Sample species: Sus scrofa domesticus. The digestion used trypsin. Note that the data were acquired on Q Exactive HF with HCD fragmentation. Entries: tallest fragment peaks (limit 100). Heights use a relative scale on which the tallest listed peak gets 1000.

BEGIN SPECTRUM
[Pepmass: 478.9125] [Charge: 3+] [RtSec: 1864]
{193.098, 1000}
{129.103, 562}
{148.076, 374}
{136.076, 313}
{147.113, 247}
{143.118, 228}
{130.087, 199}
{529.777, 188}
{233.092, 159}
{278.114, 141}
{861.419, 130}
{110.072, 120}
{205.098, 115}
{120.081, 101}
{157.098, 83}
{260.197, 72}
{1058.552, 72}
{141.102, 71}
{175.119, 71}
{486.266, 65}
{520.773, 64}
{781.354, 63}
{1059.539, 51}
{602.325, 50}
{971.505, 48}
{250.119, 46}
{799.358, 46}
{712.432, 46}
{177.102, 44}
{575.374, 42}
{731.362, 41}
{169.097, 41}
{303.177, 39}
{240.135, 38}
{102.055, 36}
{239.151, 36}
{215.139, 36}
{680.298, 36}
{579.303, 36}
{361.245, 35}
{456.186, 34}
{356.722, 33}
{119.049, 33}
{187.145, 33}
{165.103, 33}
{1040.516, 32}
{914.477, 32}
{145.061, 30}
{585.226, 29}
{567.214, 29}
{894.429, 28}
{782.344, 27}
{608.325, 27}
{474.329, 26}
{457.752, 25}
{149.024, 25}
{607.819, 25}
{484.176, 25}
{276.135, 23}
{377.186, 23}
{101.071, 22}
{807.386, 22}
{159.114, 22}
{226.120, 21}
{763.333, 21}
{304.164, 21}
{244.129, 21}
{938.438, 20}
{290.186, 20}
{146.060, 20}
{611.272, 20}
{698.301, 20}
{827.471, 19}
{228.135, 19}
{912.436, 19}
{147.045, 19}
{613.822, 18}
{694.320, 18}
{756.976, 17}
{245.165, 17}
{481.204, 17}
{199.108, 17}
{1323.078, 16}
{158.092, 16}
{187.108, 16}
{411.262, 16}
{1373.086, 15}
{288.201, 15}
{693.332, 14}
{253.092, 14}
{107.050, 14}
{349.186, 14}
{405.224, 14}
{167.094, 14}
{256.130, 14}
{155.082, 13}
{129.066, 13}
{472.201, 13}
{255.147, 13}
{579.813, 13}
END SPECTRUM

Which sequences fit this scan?
(+57.02)-YGVSGSDHTLTIK, 85%

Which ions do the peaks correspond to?
110.072 [imm. H]; 129.103 [y1-H2O]; 130.087 [y1-NH3]; 136.076 [imm. Y]; 145.061 [int SG]; 147.113 [y1]; 157.098 [int GV]; 159.114 [int VS-CO]; 169.097 [int VS-H2O]; 187.108 [int VS]; 187.145 [int TL-CO]; 193.098 [a1]; 215.139 [int TL]; 226.120 [int GVS-H2O]; 244.129 [int GVS]; 250.119 [a2]; 253.092 [int DH]; 260.197 [y2]; 278.114 [b2]; 349.186 [a3]; 356.722 [y6++]; 361.245 [y3]; 377.186 [b3]; 405.224 [y7-H2O++]; 457.752 [y8++]; 472.201 [b9-H2O++]; 474.329 [y4]; 481.204 [b9++]; 486.266 [y9++]; 520.773 [y10-H2O++]; 529.777 [y10++]; 575.374 [y5]; 579.303 [y11++]; 607.819 [y12++]; 608.325 [y12++ 13C]; 712.432 [y6]; 827.471 [y7]; 914.477 [y8]; 971.505 [y9]; 1040.516 [y10-H2O]; 1058.552 [y10]

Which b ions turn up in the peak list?
b2, b3 and b9.